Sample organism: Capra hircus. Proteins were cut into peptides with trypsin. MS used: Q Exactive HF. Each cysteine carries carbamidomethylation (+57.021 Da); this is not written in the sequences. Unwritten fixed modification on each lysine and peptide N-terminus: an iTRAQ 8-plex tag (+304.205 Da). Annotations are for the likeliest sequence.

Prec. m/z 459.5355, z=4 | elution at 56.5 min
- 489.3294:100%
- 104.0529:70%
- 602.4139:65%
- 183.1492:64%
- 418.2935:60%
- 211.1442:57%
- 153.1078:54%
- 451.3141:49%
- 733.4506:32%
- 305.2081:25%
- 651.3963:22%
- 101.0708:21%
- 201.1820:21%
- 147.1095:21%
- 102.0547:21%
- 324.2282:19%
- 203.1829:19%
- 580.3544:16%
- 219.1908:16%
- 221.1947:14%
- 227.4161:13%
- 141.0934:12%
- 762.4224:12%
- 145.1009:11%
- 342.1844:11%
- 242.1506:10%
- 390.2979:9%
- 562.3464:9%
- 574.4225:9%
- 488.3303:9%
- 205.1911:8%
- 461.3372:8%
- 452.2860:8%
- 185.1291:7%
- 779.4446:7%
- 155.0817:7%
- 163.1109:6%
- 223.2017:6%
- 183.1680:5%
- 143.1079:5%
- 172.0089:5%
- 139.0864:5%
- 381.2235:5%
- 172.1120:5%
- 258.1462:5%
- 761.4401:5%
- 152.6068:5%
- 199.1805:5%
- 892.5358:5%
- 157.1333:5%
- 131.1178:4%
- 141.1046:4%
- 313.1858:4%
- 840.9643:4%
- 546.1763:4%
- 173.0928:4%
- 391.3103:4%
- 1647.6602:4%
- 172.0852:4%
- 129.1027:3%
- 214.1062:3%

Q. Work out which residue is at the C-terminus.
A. Lysine, written K.

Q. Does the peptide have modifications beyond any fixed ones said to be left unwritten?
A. No.

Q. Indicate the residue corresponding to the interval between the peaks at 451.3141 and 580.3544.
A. The observed gap, 129.0403, agrees with the residue mass of glutamate (E), 129.0426.

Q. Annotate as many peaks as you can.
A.
- 451.3141: y1+
- 580.3544: y2+
- 651.3963: y3+
- 779.4446: y4+
- 892.5358: y5+
- 418.2935: b1+
- 489.3294: b2+
- 602.4139: b3+
- 733.4506: b4+
- 562.3464: y2-H2O+
- 761.4401: y4-H2O+
- 762.4224: y4-NH3+
- 381.2235: y4-H2O++
- 390.2979: a1+
- 461.3372: a2+
- 574.4225: a3+
- 183.1492: int. PL-CO
- 211.1442: int. PL
- 313.1858: int. LQA
- 324.2282: int. PLL
- 342.1844: int. LMP
- 452.2860: int. PLLQ
- 101.0708: immonium Q
- 102.0547: immonium E
- 104.0529: immonium M
- 305.2081: tag ion

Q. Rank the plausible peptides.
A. IALMPLLQAEK
Estimated confidence: 0.99

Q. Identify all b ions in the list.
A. b1, b2, b3 and b4.

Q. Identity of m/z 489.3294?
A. The signal at m/z 489.3294 is annotated b2+: the first 2 residues (IA), charge 1+.

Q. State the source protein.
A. NADH dehydrogenase [ubiquinone] 1 alpha subcomplex subunit 13 (A0A8C2NYT0), residues 69 to 79; number of other genes with the same peptide: 3.